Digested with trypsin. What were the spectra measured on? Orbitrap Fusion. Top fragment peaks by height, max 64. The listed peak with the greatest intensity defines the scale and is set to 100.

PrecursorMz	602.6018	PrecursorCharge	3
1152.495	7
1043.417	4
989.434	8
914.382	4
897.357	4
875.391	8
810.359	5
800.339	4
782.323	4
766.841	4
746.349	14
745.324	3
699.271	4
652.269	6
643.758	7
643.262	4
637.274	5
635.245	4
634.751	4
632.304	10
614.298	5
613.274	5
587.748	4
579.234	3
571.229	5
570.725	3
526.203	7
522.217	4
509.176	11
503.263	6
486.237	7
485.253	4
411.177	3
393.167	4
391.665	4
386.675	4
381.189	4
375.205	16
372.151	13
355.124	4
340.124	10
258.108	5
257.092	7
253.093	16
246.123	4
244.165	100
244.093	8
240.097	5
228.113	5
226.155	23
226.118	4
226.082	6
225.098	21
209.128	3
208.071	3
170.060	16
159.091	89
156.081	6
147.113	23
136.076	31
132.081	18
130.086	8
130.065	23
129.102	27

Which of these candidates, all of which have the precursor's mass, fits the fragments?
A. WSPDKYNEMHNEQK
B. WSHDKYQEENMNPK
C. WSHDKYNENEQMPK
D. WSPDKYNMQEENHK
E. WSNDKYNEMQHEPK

Candidate C: WSHDKYNENEQMPK. Matches (b and y ions) = 4 for A, 8 for B, 15 for C, 4 for D and 4 for E.

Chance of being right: 0.99
Explained peaks: y2 = 244.165 | imm(W) = 159.091 | imm(Y) = 136.076 | y1-H2O = 129.102 | y1 = 147.113 | y2-H2O = 226.155 | int(SH) = 225.098 | y3 = 375.205 | int(HD) = 253.093 | y6 = 746.349 | int(NEQ) = 372.151 | int(SHD) = 340.124 | y5 = 632.304 | y1-NH3 = 130.086 | y8 = 989.434 | int(NE) = 244.093 | y7 = 875.391 | b4 = 526.203 | y9 = 1152.495 | b10-NH3^2 = 643.758 | y4-NH3 = 486.237 | b10^2 = 652.269 | int(NE-H2O) = 226.082 | y4 = 503.263 | int(EQ-H2O) = 240.097 | int(EQ) = 258.108 | b5-NH3 = 637.274 | y13^2 = 810.359 | y5-H2O = 614.298 | y12^2 = 766.841 | b7-NH3 = 914.382 | int(HDK) = 381.189 | b10-H2O^2 = 643.262 | b8-NH3 = 1043.417 | a2 = 246.123 | y4-H2O = 485.253 | b9^2 = 587.748 | b6-NH3 = 800.339 | b8-NH3^2 = 522.217 | b3-H2O = 393.167 | b3 = 411.177 | b9-NH3^2 = 579.234